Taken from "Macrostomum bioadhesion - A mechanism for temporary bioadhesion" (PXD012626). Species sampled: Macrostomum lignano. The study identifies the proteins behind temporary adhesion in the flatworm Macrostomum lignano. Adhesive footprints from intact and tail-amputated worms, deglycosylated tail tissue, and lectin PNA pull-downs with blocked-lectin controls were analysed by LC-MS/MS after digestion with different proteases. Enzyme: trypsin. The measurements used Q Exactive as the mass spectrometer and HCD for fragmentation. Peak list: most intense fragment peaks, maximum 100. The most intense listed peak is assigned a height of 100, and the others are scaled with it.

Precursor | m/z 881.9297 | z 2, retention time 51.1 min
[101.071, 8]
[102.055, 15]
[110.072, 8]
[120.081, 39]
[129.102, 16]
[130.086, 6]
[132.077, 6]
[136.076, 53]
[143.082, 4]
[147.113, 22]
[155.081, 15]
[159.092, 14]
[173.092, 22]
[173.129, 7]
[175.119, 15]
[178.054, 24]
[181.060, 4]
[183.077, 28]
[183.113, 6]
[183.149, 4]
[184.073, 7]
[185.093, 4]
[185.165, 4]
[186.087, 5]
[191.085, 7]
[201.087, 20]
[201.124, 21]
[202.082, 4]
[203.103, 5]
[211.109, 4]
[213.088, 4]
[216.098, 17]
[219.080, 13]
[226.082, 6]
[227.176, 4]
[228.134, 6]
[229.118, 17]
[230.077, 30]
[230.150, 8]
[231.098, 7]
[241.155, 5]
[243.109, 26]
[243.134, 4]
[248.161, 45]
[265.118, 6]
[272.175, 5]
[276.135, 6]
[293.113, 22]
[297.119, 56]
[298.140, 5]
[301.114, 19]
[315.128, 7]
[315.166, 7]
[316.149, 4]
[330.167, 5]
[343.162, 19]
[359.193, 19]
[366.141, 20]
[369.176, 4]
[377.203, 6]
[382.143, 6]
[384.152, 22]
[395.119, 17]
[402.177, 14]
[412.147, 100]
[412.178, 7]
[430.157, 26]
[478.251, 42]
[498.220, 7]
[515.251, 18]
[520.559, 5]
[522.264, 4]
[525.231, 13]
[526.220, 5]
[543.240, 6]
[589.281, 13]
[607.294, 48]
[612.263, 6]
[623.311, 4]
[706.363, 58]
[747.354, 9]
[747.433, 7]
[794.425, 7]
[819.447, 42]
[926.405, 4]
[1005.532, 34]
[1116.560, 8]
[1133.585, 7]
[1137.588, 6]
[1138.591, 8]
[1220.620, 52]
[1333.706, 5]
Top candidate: EANDLSQWIVETETK, 99%
Modified residues: none
Calculated mass: 1761.8421 Da
Error: +1.6 ppm
Explained intensity: 67%
Bonds covered: 13 of 14
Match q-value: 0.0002
Observed mass: 1761.845 Da
Annotation:
mz,ion
412.147,b4-H2O
706.363,y6
297.119,b3-H2O
1220.620,y10
607.294,y5
248.161,y2
478.251,y4
819.447,y7
1005.532,y8
230.077,int ND
183.077,b2-H2O
430.157,b4
173.092,a2
147.113,y1
201.124,int LS
201.087,b2
359.193,y3-H2O
343.162,int NDL
301.114,int AND
229.118,int DL
216.098,int SQ
129.102,y1-H2O
102.055,a1
402.177,int SQW
159.092,imm W
589.281,y5-H2O
525.231,b5-H2O
230.150,y2-H2O
101.071,imm Q
1116.560,y9-NH3
1133.585,y9
173.129,int LS-CO
231.098,int ET
315.128,b3
612.263,b6-H2O
183.113,int LS-H2O
377.203,y3
543.240,b5
130.086,y1-NH3
298.140,int DLS-H2O
1333.706,y11
526.220,b5-NH3
203.103,int ET-CO
330.167,int VET
186.087,int AN
926.405,b8-H2O
202.082,int ND-CO
213.088,int ET-H2O
316.149,int DLS